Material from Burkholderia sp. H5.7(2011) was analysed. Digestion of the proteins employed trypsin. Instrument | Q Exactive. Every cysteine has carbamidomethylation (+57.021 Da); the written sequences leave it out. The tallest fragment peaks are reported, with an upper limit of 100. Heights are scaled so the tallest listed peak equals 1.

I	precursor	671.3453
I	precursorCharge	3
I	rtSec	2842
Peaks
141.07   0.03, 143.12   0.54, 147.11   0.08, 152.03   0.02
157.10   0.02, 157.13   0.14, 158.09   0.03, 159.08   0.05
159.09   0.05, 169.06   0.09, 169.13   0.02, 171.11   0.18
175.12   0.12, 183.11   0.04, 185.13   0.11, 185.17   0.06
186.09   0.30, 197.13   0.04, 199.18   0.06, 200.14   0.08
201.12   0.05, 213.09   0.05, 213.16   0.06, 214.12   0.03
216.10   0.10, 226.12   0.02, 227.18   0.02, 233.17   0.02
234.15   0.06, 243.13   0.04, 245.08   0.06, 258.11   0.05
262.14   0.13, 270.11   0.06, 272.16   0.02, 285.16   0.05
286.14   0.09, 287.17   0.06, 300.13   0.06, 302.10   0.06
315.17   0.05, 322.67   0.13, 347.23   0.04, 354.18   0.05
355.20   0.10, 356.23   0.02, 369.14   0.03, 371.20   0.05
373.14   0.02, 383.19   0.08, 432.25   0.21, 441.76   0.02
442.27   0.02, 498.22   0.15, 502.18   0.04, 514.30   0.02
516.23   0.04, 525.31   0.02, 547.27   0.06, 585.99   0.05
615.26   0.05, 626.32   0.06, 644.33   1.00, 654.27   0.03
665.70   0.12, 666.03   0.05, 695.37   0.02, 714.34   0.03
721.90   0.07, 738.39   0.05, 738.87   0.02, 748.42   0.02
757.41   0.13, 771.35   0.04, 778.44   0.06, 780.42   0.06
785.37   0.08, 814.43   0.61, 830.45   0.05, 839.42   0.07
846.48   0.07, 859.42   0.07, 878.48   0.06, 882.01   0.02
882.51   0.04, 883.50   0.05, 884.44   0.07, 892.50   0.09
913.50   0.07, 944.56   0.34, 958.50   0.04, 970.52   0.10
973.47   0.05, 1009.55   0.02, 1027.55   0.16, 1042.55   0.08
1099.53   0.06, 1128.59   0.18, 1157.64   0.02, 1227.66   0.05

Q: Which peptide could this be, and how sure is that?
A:
  GIDEGAELVTGGVGLPDGVEK, 99%

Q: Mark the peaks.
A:
147.11,y1
432.25,y4
547.27,y5
644.33,y6
322.67,y6++
757.41,y7
814.43,y8
913.50,y9
970.52,y10
1027.55,y11
1128.59,y12
1227.66,y13
171.11,b2
286.14,b3
785.37,b8
884.44,b9
1099.53,b12
626.32,y6-H2O
654.27,b7-H2O
143.12,a2
141.07,TG-H2O internal
157.10,GV internal
159.08,TG internal
183.11,VT-H2O internal
185.17,LV-CO internal
201.12,VT internal
213.09,PD internal
213.16,LV internal
214.12,GGV internal
216.10,TGG internal
243.13,EL internal
245.08,DE internal
258.11,EGA internal
270.11,PDG internal
302.10,DEG internal
315.17,VTGG internal
371.20,GAEL internal
373.14,DEGA internal
498.22,PDGVE internal